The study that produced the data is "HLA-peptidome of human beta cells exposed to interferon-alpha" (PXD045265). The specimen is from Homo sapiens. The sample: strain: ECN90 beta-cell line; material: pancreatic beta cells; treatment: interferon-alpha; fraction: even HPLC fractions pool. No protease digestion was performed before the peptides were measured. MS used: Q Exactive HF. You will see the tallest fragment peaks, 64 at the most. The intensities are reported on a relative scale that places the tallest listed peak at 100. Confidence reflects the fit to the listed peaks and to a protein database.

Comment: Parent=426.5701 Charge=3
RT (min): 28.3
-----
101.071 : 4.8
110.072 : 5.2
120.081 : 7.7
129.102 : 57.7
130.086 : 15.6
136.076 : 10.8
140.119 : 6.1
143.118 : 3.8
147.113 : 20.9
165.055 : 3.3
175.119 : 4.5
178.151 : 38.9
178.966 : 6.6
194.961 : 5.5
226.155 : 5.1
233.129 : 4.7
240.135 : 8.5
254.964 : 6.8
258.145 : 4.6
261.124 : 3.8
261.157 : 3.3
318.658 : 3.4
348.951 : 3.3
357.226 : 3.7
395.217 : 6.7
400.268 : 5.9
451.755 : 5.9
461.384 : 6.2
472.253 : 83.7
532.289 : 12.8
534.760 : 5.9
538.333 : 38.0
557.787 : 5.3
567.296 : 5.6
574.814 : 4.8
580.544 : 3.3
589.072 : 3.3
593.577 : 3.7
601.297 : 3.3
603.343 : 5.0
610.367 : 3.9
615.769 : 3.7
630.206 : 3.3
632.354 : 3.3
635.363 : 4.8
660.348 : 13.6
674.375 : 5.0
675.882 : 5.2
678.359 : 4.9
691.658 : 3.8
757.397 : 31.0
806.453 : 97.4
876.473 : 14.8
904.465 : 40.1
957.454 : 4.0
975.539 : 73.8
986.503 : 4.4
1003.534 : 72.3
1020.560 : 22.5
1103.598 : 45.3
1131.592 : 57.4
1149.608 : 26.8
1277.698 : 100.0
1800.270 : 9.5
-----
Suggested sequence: RVTDERFVQK
Estimated probability: 0.99
Elemental formula: C55H92N18O17
Theoretical neutral mass: 1276.6888 Da
Mass error: -0.2 ppm
Bond coverage: 7 of 9
Protein match: Protein phosphatase 1E (PPM1E, Q8WY54)
Location: 311-320
Species: Homo sapiens
Residues the ladder does not order: R1-T3
Assignments:
- y1, 147.11
- y4^2, 261.16
- y6, 806.45
- b3, 357.23
- b4, 472.25
- b5, 601.30
- b6, 757.40
- b7, 904.47
- b8, 1003.53
- b9, 1131.59
- y1-H2O, 129.10
- y1-NH3, 130.09
- y2-NH3, 258.15
- y6-NH3^2, 395.22
- b2-NH3^2, 120.08
- b8-NH3, 986.50
- b9-NH3^2, 557.79
- a7, 876.47
- a8, 975.54
- a9, 1103.60
- p, 1277.70
- internal-ERFV, 532.29
- immonium Q, 101.07